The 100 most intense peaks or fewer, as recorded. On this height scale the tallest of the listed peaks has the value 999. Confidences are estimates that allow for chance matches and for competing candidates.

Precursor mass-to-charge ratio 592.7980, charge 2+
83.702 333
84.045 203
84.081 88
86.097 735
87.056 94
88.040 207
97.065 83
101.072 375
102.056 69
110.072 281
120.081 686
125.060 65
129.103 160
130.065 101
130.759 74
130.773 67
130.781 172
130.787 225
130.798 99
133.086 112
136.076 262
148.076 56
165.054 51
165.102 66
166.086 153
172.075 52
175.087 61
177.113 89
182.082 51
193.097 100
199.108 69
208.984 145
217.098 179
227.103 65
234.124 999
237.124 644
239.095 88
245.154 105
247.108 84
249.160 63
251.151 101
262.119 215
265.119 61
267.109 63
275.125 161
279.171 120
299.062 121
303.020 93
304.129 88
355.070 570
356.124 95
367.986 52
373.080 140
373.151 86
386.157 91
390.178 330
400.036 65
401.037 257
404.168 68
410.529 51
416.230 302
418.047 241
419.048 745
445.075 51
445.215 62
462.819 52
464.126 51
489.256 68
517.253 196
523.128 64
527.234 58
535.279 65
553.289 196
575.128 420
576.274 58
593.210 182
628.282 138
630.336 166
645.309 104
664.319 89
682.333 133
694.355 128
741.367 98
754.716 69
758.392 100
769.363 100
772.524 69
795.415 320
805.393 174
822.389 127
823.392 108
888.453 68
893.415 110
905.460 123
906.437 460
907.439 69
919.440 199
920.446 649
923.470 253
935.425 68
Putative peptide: NFQIEHHLF, probability 0.99
Formula: C56H77N15O14
Precursor mass error: +3.4 ppm
Explained intensity: 37%
Residues whose order the peaks leave open: N1-F2
Annotation: immonium E-H2O (84.045), immonium L/I (86.097), a1 (87.056), immonium Q (101.072), immonium E (102.056), immonium H (110.072), immonium F (120.081), y1-H2O (148.076), y1 (166.086), a2 (234.124), b2 (262.119), y2 (279.171), b3-NH3 (373.151), int(EHH-H2O) (386.157), b3 (390.178), int(EHH) (404.168), y3 (416.230), int(IEHH) (517.253), y4-H2O (535.279), y4 (553.289), y5-H2O (664.319), y5 (682.333), a6 (741.367), b6 (769.363), y6 (795.415), y7-H2O (905.460), y7 (923.470)

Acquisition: The sample derives from Homo sapiens. Sample details: material: leukemic blasts; clinical group: acute myeloid leukemia; extract: MHC class I peptides. Undigested sample; no protease applied. Tandem mass spectra were obtained on Q Exactive HF.